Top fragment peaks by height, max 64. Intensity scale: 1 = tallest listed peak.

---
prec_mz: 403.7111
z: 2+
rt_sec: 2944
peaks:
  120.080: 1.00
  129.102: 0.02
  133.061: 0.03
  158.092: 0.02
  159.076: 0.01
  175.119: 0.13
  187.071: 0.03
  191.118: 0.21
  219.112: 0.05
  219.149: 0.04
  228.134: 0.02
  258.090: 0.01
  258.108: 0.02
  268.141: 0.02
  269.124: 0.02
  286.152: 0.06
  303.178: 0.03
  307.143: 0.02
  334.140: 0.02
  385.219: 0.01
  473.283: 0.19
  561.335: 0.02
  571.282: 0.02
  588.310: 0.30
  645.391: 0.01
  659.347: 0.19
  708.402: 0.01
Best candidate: FADAVQR (98%)
Modifications: none
Intensity explained: 92%
Cleavages seen: 5 of 6
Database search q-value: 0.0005
Peak labels: y1 175.119 | y2 303.178 | y4 473.283 | y5 588.310 | y6 659.347 | b2 219.112 | b3 334.140 | y1-NH3 158.092 | y2-NH3 286.152 | y3-NH3 385.219 | y5-NH3 571.282 | a2 191.118 | AD-CO internal 159.076 | AD internal 187.071 | VQ internal 228.134 | ADA internal 258.108 | imm F 120.080

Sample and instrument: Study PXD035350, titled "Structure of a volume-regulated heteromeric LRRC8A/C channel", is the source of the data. The study's record names Homo sapiens and Mus musculus. The protease here was trypsin. The measurements were made on Orbitrap Exploris 480.